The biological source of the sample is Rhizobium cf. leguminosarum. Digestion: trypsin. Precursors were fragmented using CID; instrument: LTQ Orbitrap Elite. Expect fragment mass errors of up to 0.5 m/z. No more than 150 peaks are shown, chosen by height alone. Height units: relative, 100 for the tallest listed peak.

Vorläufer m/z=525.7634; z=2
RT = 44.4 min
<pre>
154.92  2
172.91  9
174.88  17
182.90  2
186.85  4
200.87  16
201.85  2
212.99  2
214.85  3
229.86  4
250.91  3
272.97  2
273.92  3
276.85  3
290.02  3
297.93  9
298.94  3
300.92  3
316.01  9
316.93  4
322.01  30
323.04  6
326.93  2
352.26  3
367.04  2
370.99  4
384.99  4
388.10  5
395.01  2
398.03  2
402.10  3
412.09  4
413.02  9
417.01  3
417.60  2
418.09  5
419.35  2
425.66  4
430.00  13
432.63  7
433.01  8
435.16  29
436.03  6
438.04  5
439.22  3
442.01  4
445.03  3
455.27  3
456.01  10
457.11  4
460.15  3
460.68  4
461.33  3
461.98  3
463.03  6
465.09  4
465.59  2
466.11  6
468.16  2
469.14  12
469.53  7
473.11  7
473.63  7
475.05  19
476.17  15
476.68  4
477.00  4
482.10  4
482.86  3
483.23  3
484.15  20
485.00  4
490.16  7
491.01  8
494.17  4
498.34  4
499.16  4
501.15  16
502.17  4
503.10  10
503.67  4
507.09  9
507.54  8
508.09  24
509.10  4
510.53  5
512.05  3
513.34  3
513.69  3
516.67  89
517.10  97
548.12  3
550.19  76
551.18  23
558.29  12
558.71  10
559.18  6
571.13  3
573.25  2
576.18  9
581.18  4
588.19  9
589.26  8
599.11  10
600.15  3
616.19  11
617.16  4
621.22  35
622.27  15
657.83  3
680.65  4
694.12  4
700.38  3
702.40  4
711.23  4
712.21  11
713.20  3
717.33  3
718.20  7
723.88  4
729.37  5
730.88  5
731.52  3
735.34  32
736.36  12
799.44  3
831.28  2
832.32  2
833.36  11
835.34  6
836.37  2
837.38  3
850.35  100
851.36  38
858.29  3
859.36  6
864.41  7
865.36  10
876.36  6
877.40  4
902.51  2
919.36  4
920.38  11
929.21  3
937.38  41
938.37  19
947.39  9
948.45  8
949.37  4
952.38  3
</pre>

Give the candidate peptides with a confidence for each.
LSDNADLFR
Confidence in the match: very strong

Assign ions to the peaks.
  174.88 y1
  322.01 y2
  435.16 y3
  550.19 y4
  621.22 y5
  735.34 y6
  850.35 y7
  937.38 y8
  469.14 y8²⁺
  200.87 b2
  316.01 b3
  430.00 b4
  501.15 b5
  616.19 b6
  876.36 b8
  833.36 y7-NH3
  920.38 y8-NH3
  297.93 b3-H2O
  412.09 b4-H2O
  413.02 b4-NH3
  484.15 b5-NH3
  599.11 b6-NH3
  711.23 b7-H2O
  712.21 b7-NH3
  858.29 b8-H2O
  172.91 a2
  516.67 precursor-H2O²⁺
  436.03 y3+i
  485.00 b5-NH3+i
  502.17 b5+i
  551.18 y4+i
  600.15 b6-NH3+i
  617.16 b6+i
  622.27 y5+i
  713.20 b7-NH3+i
  736.36 y6+i
  851.36 y7+i
  877.40 b8+i
  938.37 y8+i